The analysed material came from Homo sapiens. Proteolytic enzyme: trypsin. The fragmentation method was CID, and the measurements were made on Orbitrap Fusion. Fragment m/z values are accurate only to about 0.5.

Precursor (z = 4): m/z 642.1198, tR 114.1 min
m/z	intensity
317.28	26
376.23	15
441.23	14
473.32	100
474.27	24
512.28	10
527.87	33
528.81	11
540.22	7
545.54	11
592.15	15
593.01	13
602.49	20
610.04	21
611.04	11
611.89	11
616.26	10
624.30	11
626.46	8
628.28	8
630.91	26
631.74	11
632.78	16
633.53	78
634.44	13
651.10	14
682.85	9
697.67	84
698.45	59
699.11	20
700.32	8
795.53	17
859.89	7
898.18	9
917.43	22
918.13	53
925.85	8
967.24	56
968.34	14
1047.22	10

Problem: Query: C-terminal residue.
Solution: The residue is lysine (K).

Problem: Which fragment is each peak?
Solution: 473.32 y2, 697.67 b9^2 or b5, 633.53 y3, 967.24 b14^2, 527.87 b6^2, 317.28 y3^2, 474.27 y2 13C, 795.53 b11^2, 376.23 y1, 634.44 y3 13C, 1047.22 b15^2, 859.89 b12^2

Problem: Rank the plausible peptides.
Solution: (+229.16)-ADPAIK(+229.16)EPLPVEDVC(+57.02)PK(+229.16) (99%)

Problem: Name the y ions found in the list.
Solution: y1, y2 and y3.

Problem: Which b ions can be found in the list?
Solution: b6, b11, b12, b14 and b15.

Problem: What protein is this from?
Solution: A-kinase anchor protein 1, mitochondrial (AKAP1, Q92667), residues 50 to 66.

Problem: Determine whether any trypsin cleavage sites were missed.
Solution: Yes, 1: after K6.